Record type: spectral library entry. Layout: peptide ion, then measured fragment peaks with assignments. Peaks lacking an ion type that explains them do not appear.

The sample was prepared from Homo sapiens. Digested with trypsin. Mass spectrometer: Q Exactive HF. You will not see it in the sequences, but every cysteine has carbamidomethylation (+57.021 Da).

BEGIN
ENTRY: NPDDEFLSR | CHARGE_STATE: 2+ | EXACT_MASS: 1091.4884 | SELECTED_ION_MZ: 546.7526
 Product m/z         Int.   Annotation
======================================
     881.400           45           y7
     863.389            9       y7-H2O
     766.372           39           y6
     748.358            9       y6-H2O
     651.347           23           y5
     633.335           16       y5-H2O
     522.304           56           y4
     489.732           20         y8²⁺
     375.236           43           y3
     328.114           12      int PDD
     310.104           10       b3-NH3
     262.151           60           y2
     245.125            8       y2-NH3
     213.087           16       int PD
     212.103           12           b2
     201.123           10       int LS
     195.076           23       b2-NH3
     185.092           21    int PD-CO
     184.108           14           a2
     175.119           55           y1
     173.129           14    int LS-CO
     158.092           11       y1-NH3
     120.081           76        Imm-F
     102.056           25        Imm-E
      87.056           16           a1
      86.097          100      Imm-L/I
      84.045           14    Imm-E-H2O
END
Probability: 0.99

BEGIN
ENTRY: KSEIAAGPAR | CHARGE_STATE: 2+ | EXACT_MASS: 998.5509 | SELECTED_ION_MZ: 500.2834
 Product m/z         Int.   Annotation
======================================
     542.306           35           y6
     471.268           28           y5
     427.229           14     y9-H2O²⁺
     343.208            6           y3
     328.197            9         y7²⁺
     326.183           14       y3-NH3
     175.119           23           y1
     102.056           27        Imm-E
      86.097          100      Imm-L/I
      84.081           33    Imm-K-NH3
      84.045           22    Imm-E-H2O
      70.066           58        Imm-P
END
Probability: 0.99